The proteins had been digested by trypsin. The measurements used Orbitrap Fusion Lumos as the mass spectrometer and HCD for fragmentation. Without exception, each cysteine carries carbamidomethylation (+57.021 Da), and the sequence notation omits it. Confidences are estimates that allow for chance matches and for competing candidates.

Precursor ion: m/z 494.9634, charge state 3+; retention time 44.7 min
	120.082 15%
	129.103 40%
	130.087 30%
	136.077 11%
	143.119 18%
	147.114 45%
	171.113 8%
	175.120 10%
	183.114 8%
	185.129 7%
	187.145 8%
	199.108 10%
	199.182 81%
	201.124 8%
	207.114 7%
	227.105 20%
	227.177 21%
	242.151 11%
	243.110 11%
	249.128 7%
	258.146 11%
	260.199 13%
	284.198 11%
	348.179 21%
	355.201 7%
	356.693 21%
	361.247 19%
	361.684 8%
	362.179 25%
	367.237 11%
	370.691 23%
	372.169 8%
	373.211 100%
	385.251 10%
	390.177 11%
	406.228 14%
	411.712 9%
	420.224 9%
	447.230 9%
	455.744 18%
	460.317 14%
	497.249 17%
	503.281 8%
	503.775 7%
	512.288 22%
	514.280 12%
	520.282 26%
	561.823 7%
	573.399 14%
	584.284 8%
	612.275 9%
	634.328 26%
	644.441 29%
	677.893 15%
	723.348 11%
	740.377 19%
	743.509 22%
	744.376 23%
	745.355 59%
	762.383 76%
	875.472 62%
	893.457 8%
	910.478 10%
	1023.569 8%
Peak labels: 147.114 y1 +K; 260.199 y2 +I; 361.247 y3 +T; 460.317 y4 +V; 573.399 y5 +L; 644.441 y6 +A; 743.509 y7 +V; 677.893 y12 2+; 514.280 b4; 740.377 b6 +PE; 370.691 b6 2+; 420.224 b7 2+ +V; 910.478 b8 +A; 455.744 b8 2+; 1023.569 b9 +L; 512.288 b9 2+; 561.823 b10 2+ +V; 129.103 y1-H2O; 130.087 y1-NH3; 227.105 b2-NH3; 497.249 b4-NH3; 249.128 b4-NH3 2+; 723.348 b6-NH3; 361.684 b6-H2O 2+; 362.179 b6-NH3 2+; 411.712 b7-NH3 2+; 893.457 b8-NH3; 447.230 b8-NH3 2+; 503.281 b9-H2O 2+; 503.775 b9-NH3 2+; 284.198 internal VAL; 385.251 internal ALVT
Plausible peptides:
  KDRNPEVALVTIK [high, 99%]
Mods: none
Calculated monoisotopic mass: 1481.8566 Da
Mass error: +7.9 ppm
Share of listed intensity explained: 42%
Bonds covered: 9 of 12